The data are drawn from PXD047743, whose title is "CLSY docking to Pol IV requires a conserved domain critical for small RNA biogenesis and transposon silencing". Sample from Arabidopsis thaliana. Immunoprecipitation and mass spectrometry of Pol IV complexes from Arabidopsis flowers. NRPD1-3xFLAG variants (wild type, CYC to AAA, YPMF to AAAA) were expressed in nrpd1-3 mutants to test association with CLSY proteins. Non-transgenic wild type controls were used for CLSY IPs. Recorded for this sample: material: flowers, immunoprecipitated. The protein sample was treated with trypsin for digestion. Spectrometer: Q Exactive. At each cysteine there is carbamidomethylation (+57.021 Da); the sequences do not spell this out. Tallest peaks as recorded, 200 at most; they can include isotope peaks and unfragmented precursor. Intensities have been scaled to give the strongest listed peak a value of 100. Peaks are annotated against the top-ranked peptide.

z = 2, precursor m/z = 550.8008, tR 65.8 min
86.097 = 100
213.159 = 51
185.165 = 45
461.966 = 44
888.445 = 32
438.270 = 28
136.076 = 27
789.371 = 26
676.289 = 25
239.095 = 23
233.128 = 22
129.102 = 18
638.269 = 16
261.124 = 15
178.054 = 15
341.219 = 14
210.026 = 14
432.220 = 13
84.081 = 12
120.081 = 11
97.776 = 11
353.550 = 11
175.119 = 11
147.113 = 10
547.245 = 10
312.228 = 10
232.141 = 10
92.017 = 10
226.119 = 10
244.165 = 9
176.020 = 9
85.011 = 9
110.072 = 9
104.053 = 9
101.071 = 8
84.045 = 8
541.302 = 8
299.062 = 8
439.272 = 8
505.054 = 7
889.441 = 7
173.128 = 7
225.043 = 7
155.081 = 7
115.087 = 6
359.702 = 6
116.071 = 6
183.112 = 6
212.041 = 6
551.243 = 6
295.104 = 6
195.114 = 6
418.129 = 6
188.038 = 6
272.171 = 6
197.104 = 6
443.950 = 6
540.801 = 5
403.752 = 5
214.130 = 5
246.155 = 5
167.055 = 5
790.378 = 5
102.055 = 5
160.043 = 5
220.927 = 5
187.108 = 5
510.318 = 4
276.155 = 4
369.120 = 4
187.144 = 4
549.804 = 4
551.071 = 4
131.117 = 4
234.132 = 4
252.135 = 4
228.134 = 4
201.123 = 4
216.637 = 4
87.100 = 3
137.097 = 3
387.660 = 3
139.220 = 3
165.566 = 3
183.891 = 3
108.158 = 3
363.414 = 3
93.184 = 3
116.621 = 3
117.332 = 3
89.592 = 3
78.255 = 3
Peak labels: 175.119 y1, 246.155 y2, 432.220 y4, 547.245 y5, 676.289 y6, 789.371 y7, 888.445 y8, 213.159 b2, 312.228 b3, 185.165 a2, 84.045 imm(E-18), 86.097 imm(L/I), 102.055 imm(E), 87.100 imm(L/I) isotope, 790.378 y7 isotope, 889.441 y8 isotope
Suggested sequence: VLVIEDGEAR [almost certain]
PTMs: none
Precursor mass error: -0.3 ppm
Matched intensity: 36%
Bonds covered: 7 of 9
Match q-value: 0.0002
Precursor neutral mass: 1099.587 Da
Order not shown by the fragments: V1-L2, G7-E8